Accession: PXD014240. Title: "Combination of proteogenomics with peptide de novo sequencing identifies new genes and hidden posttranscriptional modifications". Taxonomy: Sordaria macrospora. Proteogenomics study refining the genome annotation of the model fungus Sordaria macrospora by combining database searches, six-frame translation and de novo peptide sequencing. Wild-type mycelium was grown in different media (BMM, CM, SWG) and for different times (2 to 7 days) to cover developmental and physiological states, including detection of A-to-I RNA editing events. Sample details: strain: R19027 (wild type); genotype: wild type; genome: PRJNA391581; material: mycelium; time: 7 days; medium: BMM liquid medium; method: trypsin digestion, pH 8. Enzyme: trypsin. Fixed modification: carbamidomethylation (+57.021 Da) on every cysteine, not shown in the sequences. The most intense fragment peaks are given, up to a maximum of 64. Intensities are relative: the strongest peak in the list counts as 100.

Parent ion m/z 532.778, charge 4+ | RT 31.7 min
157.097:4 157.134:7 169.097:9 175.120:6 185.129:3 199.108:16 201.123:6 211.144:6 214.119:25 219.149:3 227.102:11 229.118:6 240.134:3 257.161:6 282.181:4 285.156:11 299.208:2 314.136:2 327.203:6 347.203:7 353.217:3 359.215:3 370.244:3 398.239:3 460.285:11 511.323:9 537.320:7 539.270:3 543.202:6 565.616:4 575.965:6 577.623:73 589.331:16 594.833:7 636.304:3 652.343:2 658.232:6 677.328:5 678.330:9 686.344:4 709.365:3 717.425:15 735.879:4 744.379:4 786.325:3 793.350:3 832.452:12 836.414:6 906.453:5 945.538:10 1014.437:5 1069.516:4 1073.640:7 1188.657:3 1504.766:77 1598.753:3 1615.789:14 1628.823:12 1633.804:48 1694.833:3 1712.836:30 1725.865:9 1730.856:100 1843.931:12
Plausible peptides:
1) AAAALPESNDDKLDKEIATR: 0.99
Chemical formula: C89H150N26O34
Calculated monoisotopic mass: 2127.0808 Da
Backbone bonds with an ion: 16 of 19
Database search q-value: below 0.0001
From protein: Uncharacterized protein (SMACR_06302, A0A8S8ZA79)
Measured neutral mass: 2127.083 Da
Explained peaks: 1730.856 is y15, 1504.766 is y13, 577.623 is y15+++, 1633.804 is y14, 1712.836 is y15-H2O, 214.119 is b3, 589.331 is y5, 199.108 is PE-CO internal, 717.425 is y6, 1615.789 is y14-H2O, 832.452 is y7, 1843.931 is y16, 285.156 is b4, 227.102 is PE internal, 460.285 is y4, 945.538 is y8, 537.320 is y9++, 1073.640 is y9, 594.833 is y10++, 347.203 is y3, 157.134 is AL-CO internal, 211.144 is LP internal, 229.118 is LD internal, 257.161 is a4, 658.232 is PESNDD internal, 201.123 is LD-CO internal, 175.120 is y1, 327.203 is AAAL internal, 543.202 is PESND internal, 744.379 is y13-NH3++, 282.181 is ALP internal, 185.129 is AL internal, 353.217 is AALP internal, 370.244 is a5, 1188.657 is y10, 709.365 is y12++, 359.215 is y6++, 398.239 is b5, 652.343 is y11++, 314.136 is PES internal